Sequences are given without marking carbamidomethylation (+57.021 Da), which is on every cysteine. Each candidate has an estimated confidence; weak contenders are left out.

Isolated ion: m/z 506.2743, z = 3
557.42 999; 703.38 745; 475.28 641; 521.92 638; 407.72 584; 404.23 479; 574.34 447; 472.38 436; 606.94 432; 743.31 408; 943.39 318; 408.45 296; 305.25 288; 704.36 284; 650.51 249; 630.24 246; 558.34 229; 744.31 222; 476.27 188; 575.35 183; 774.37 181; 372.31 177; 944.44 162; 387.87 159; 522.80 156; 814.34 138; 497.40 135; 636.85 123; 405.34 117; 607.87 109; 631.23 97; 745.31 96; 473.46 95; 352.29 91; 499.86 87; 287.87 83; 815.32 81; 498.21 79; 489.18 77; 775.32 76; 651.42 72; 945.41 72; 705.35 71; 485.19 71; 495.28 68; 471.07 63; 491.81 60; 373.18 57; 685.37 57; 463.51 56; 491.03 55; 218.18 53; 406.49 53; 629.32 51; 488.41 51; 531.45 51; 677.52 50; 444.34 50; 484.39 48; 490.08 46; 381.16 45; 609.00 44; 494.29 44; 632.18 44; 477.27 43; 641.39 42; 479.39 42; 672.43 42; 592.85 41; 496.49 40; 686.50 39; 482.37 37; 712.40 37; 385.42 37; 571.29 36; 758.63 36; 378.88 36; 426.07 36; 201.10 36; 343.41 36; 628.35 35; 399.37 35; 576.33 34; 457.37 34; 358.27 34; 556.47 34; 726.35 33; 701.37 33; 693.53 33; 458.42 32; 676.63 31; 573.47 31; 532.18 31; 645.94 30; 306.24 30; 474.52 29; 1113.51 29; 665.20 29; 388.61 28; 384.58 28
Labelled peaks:
- y2, 218.18
- y3, 305.25
- y4, 404.23
- y5, 475.28
- y6, 574.34
- y6^2, 287.87
- y7, 703.38
- y7^2, 352.29
- y8, 774.37
- y8^2, 387.87
- y9^2, 444.34
- y12^2, 636.85
- b5, 630.24
- b6, 743.31
- b6^2, 372.31
- b7, 814.34
- b7^2, 407.72
- b8, 943.39
- b8^2, 472.38
- b9^2, 521.92
- b10, 1113.51
- b10^2, 557.42
- b11^2, 606.94
- b12^2, 650.51
- y2-NH3, 201.10
- b4-NH3, 485.19
- b6-NH3, 726.35
- y4 M+1, 405.34
- y5 M+1, 476.27
- y6 M+1, 575.35
- b5 M+1, 631.23
- y7 M+1, 704.36
- b6 M+1, 744.31
- y8 M+1, 775.32
- b7 M+1, 815.32
- b8 M+1, 944.44
Hits:
#1 MLQEQLAEVAVSAK, probability 0.99
Error: +2.9 ppm
Share of listed intensity explained: 72%
Precursor neutral mass: 1515.801 Da
Order not fixed by the main ion series: M1-L2, Q3-Q5, A13-K14

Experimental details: The sample is from Homo sapiens. Sample details: material: epiretinal membrane; clinical group: idiopathic epiretinal membrane. Proteins were proteolysed with trypsin. Tandem mass spectra were obtained on Orbitrap Fusion by means of CID fragmentation. Fragment masses are of low resolution, good to about 0.5 m/z.